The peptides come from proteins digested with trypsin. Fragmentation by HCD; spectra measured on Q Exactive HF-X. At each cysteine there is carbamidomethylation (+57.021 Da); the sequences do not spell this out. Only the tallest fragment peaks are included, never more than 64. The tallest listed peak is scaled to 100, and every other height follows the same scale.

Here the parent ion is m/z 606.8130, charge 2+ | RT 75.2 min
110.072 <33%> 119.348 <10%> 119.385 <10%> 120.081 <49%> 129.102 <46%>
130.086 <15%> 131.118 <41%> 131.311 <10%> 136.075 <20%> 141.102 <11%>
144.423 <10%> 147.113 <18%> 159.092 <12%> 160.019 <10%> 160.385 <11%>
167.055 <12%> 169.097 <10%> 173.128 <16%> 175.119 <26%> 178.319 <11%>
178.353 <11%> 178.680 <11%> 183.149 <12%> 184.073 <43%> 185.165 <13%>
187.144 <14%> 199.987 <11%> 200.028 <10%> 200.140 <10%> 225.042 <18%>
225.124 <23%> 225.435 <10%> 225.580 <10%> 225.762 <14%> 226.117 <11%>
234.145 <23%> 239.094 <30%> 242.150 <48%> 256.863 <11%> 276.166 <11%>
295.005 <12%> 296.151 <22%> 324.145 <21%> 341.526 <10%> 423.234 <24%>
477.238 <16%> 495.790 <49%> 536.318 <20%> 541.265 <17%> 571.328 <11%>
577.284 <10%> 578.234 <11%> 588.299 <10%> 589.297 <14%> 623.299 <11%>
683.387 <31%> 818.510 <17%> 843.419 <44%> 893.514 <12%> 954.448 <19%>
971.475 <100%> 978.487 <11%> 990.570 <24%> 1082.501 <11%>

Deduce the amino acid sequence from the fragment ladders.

Precursor: m/z 606.8130; charge: 2+; neutral mass: 1211.611 Da.

Start at 19.018 (water plus a proton) and follow the y series from the C-terminus:
y1 175.119: +156.101 = R
y2 276.166: +101.047 = T
y3 423.234: +147.068 = F
y4 536.318: +113.084 = L/I
y5 683.387: +147.069 = F
y6 843.419: +160.032 = C(+57.02)
y7 971.475: +128.056 = Q
Beyond the last y ion, up to the whole peptide (MH+): 241.14 = possibly L/I + Q

These steps get as far as [241.14]QCFLFTR, leaving the gaps open. Read L as L or I.

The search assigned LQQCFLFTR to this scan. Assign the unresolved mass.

LQ accounts for the 241.14 gap (calc. 241.143).
The whole peptide comes to 1211.612 Da, against 1211.611 measured.

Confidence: very high, 99%
Fragment annotation: y7 = 971.475, Imm-F = 120.081, b2 = 242.150, y6 = 843.419, y5 = 683.387, y1 = 175.119, y3 = 423.234, b2-NH3 = 225.124, y4 = 536.318, y7-NH3 = 954.448, y8-H2O^2+ = 541.265, y7-H2O^2+ = 477.238, y2 = 276.166, y8-NH3 = 1082.501